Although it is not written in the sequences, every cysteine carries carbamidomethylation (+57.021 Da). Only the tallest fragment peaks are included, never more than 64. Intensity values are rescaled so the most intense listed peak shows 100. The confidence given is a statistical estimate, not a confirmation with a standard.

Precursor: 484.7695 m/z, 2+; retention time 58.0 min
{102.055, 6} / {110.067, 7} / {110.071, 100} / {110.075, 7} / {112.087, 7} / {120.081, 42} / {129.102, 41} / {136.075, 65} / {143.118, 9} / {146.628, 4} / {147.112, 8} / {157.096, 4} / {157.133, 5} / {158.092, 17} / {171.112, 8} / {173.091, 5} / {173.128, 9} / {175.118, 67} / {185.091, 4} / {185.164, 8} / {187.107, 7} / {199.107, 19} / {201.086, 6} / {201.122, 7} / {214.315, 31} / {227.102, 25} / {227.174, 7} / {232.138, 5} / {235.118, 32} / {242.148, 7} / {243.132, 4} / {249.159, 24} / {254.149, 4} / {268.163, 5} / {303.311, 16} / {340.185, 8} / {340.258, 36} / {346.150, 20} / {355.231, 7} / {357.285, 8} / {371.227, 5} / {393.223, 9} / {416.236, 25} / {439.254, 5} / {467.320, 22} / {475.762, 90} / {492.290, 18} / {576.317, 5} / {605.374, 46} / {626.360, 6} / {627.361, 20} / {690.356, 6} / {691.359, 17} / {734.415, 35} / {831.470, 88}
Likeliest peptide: HPEIVAFR
Estimated probability: 99%
Alternative assignments: none found
Modifications: none; Calculated mass: 967.5240 Da; Observed mass: 967.524 Da
What each peak is: 102.055 imm E, 110.071 imm H, 112.087 imm R-NH3, 120.081 imm F, 143.118 int(VA-CO), 158.092 y1-NH3, 171.112 int(VA), 175.118 y1, 199.107 int(PE-CO), 227.102 int(PE), 235.118 b2, 243.132 int(EI), 340.185 int(PEI), 346.150 b3-H2O, 393.223 y3, 416.236 y7++, 439.254 int(PEIV), 475.762 precursor-H2O++, 492.290 y4, 576.317 b5, 605.374 y5, 734.415 y6, 831.470 y7

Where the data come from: Protease used: trypsin. Spectra from Q Exactive HF.